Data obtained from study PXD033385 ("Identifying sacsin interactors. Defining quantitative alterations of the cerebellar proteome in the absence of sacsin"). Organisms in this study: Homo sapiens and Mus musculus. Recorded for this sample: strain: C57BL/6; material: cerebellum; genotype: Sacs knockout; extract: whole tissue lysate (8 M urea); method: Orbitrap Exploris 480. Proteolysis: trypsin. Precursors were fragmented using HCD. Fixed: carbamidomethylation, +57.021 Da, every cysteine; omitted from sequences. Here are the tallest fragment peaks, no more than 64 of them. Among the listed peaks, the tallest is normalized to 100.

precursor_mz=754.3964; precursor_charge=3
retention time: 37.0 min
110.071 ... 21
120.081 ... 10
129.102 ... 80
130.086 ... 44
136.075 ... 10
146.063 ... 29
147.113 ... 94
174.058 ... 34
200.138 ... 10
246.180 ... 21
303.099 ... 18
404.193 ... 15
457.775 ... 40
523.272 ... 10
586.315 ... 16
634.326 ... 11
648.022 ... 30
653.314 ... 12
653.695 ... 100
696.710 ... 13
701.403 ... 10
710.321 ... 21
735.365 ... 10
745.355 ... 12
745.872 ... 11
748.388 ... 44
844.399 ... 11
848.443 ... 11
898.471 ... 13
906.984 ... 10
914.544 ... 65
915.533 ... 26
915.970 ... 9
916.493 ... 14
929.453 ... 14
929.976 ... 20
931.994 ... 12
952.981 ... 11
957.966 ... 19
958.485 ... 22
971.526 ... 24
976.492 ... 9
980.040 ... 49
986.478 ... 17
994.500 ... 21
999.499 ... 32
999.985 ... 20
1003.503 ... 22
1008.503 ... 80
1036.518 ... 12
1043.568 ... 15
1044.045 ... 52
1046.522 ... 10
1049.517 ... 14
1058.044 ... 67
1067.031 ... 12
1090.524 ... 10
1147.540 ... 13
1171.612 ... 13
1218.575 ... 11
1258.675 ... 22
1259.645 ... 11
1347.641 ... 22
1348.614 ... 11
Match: [Acetyl]-MEPPRGPPVSGAEPSRAVGTVK - confident
Molecular formula: C97H161N29O31S
Matched intensity: 71%
Bond coverage: 15 of 21
Protein match: Serine/threonine-protein kinase A-Raf (Araf, P04627)
Species: Mus musculus
Residues whose order the peaks leave open: P3-R5, P8-V9, P14-R16, A17-V18
Peak assignments: 653.695 [y20^3+], 147.113 [y1], 1008.503 [b20^2+], 129.102 [y1-18], 1058.044 [b21^2+], 914.544 [y9], 980.040 [y20^2+], 748.388 [p-18^3+], 130.086 [y1-17], 457.775 [y9^2+], 174.058 [b1], 999.499 [b20-18^2+], 146.063 [a1], 971.526 [y20-17^2+], 1003.503 [b9], 1258.675 [y13], 1347.641 [b13], 246.180 [y2], 710.321 [b6], 999.985 [b20-17^2+], 957.966 [b19^2+], 303.099 [b2], 986.478 [b9-17], 586.315 [y12^2+], 1043.568 [y10], 404.193 [b7^2+], 929.453 [b18^2+], 1049.517 [b21-17^2+], 696.710 [y21^3+], 1147.540 [b11], 653.314 [b5], 844.399 [b16^2+], 1218.575 [b12], 1090.524 [b10]